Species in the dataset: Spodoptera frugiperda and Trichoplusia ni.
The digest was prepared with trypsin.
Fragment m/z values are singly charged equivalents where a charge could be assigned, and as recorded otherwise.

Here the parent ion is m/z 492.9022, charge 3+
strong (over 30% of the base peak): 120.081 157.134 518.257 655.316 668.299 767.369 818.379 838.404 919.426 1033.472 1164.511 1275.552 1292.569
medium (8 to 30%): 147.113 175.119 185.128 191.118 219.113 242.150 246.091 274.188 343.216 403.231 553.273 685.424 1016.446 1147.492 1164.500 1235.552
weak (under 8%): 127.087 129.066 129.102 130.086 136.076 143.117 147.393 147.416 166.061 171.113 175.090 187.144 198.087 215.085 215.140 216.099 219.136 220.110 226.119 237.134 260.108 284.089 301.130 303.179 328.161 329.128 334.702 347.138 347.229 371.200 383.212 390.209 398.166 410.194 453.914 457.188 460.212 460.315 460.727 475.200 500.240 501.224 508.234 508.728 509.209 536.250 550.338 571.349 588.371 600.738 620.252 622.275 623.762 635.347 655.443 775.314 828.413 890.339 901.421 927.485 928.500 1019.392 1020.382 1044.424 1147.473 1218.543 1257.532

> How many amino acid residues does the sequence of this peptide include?
Residues: 13.

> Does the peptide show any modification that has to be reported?
No, none.

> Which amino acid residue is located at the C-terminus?
R, that is, arginine.

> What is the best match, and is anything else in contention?
ALGAMNTYHDEVR (very strong)

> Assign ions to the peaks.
[(129.066, "internal-GA"), (136.076, "imm(Y)"), (143.117, "internal-LG-CO"), (157.134, "a2+"), (171.113, "internal-LG"), (175.119, "y1+"), (185.128, "b2+"), (198.087, "internal-NT-H2O"), (216.099, "internal-NT"), (242.150, "b3+"), (246.091, "internal-MN"), (260.108, "internal-GAM"), (274.188, "y2+"), (301.130, "internal-YH"), (328.161, "y5++"), (329.128, "internal-MNT-H2O"), (347.138, "internal-MNT"), (403.231, "y3+"), (508.234, "y8-H2O++"), (508.728, "y8-NH3++"), (518.257, "y4+"), (655.316, "y5+"), (818.379, "y6+"), (901.421, "y7-H2O+"), (919.426, "y7+"), (1016.446, "y8-NH3+"), (1033.472, "y8+"), (1147.492, "y9-NH3+"), (1164.511, "y9+"), (1235.552, "y10+"), (1275.552, "y11-NH3+"), (1292.569, "y11+")]

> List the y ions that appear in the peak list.
y1, y2, y3, y4, y5, y6, y7, y8, y9, y10 and y11.